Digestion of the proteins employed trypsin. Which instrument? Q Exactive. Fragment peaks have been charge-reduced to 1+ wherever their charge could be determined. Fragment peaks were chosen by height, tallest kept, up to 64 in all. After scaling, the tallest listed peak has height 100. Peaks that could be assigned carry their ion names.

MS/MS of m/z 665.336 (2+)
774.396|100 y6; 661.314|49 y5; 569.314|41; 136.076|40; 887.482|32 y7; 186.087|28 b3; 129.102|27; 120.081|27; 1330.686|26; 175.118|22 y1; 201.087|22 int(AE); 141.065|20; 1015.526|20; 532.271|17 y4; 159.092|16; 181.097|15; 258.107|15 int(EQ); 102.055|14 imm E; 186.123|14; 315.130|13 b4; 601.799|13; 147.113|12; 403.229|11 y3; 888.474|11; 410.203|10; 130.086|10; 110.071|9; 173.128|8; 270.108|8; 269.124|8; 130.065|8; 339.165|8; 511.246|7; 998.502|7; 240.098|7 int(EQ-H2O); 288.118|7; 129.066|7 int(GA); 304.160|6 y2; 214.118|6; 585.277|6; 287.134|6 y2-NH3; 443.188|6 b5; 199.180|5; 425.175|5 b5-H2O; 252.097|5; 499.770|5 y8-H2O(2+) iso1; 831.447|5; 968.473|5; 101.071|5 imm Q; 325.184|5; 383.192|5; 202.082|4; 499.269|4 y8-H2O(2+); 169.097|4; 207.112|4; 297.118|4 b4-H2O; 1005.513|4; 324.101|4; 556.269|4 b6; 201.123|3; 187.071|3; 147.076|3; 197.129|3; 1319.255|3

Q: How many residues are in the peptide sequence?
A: 12 residues in total.

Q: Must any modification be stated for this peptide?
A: None to report.

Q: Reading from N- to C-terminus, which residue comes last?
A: Arginine (R).

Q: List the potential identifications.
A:
1. GGAEQIIEEVER	99%

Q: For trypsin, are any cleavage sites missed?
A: No.

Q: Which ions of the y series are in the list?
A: y1, y2, y3, y4, y5, y6 and y7.

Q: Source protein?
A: T-complex protein 1 subunit eta (DASC09_019350, A0AAV5QJQ4, Saccharomycopsis crataegensis), residues 391 to 402.

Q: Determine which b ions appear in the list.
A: b3, b4, b5 and b6.